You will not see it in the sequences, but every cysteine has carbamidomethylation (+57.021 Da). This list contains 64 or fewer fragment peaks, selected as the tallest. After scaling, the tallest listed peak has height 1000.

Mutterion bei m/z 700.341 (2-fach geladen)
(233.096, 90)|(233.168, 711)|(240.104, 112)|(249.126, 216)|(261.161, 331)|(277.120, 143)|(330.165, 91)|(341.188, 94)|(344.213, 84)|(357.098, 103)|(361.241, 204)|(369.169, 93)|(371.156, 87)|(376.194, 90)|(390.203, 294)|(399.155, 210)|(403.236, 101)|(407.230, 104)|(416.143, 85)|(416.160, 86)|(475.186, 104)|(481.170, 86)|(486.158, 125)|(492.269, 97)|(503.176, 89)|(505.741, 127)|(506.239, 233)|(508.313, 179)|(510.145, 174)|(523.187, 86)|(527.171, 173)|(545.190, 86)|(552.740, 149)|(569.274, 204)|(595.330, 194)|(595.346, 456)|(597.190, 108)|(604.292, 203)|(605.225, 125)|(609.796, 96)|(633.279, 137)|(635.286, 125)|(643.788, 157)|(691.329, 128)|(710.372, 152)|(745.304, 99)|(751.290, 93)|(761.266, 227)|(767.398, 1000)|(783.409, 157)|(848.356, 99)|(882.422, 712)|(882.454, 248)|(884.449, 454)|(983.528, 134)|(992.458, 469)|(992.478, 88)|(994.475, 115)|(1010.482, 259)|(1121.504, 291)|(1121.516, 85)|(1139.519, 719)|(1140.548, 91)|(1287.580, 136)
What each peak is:
| m/z | ion |
|---|---|
| 233.168 | a2 |
| 261.161 | b2 |
| 277.120 | FE internal |
| 344.213 | y3-NH3 |
| 361.241 | y3 |
| 390.203 | b3 |
| 416.143 | QDGD internal |
| 505.741 | y9++ |
| 508.313 | y4 |
| 595.346 | y5 |
| 633.279 | b5 |
| 635.286 | y11-NH3++ |
| 643.788 | y11++ |
| 691.329 | precursor-H2O++ |
| 710.372 | y6 |
| 767.398 | y7 |
| 882.422 | y8 |
| 992.478 | y9-H2O |
| 1010.482 | y9 |
| 1121.516 | y10-H2O |
| 1139.519 | y10 |
Possible sequences:
  IFEQDGDSFTIK | firm, 99%
PTMs: none; Formula: C63H94N14O22; Backbone bonds with an ion: 9 of 11; Stretches of unproven order: T10-K12

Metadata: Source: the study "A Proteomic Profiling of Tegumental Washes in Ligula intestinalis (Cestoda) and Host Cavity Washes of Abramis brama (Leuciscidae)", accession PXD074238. Experimental condition: extract: PBS wash with protease inhibitors. The peptides come from proteins digested with trypsin. Recorded on timsTOF Pro.